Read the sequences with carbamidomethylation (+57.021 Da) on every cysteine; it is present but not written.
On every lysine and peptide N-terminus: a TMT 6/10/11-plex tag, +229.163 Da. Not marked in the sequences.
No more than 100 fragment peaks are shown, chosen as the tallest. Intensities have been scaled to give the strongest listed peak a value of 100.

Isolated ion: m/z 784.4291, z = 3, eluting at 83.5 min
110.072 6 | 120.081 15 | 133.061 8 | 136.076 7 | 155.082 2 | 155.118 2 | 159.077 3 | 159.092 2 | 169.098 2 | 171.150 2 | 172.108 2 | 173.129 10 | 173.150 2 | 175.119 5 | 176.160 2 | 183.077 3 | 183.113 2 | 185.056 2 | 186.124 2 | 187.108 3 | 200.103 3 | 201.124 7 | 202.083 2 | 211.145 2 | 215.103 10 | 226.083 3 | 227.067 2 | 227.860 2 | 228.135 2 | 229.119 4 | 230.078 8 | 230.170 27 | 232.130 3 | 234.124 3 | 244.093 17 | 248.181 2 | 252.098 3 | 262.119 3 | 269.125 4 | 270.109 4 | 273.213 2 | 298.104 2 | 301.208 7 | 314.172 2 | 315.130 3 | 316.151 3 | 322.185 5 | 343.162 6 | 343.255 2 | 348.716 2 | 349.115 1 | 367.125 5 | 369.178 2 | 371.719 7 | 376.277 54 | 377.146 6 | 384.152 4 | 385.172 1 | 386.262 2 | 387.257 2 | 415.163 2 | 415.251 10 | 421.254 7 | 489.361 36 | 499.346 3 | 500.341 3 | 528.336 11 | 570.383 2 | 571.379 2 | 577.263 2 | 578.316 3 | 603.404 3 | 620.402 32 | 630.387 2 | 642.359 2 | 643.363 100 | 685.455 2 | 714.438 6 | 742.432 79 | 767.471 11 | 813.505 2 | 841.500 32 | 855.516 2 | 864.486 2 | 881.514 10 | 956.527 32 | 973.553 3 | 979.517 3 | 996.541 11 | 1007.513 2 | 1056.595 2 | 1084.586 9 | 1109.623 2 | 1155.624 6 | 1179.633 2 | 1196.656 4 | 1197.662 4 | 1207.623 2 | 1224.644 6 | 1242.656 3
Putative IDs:
1. ANLDVVDQASIDNFMIK: 99%
Formula: C98[13C]8H173N23[15N]2O32S
Precursor mass error: +2.0 ppm
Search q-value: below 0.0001
Source protein: Enolase (Eno, P15007)
Protein positions: 147-163
Neutral mass: 2350.265 Da
Residues whose order the peaks leave open: none
Matched peaks: 120.081 (imm F), 159.077 (internal AS), 172.108 (internal QA-CO), 173.129 (internal SI-CO), 183.113 (internal SI-H2O), 187.108 (internal DV-CO), 200.103 (internal QA), 201.124 (internal SI), 202.083 (internal DN-CO), 215.103 (internal DV), 228.135 (internal NL), 229.119 (internal LD), 230.078 (internal DN), 230.170 (intact tag), 234.124 (internal NF-CO), 244.093 (internal DQ), 262.119 (internal NF), 273.213 (a1), 301.208 (b1), 314.172 (internal DVV), 315.130 (internal DQA), 316.151 (internal SID), 343.162 (internal NLD), 376.277 (y1), 377.146 (internal DNF), 387.257 (a2), 415.251 (b2), 489.361 (y2), 500.341 (a3), 528.336 (b3), 620.402 (y3), 643.363 (b4), 714.438 (a5), 742.432 (b5), 767.471 (y4), 813.505 (a6), 841.500 (b6), 864.486 (y5-NH3), 881.514 (y5), 956.527 (b7), 979.517 (y6-NH3), 996.541 (y6), 1056.595 (a8), 1084.586 (b8), 1109.623 (y7), 1155.624 (b9), 1179.633 (y8-NH3), 1196.656 (y8), 1197.662 (y8 isotope), 1224.644 (b10-H2O), 1242.656 (b10)

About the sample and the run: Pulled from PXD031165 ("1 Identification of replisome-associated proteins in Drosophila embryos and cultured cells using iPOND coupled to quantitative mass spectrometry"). Source organism: Drosophila melanogaster. Experimental condition: extract: iPOND streptavidin pull-down of EdU-labelled nascent chromatin; multiplexed conditions: EdU pulse and thymidine chase replicates. The digesting enzyme was trypsin. These are HCD spectra.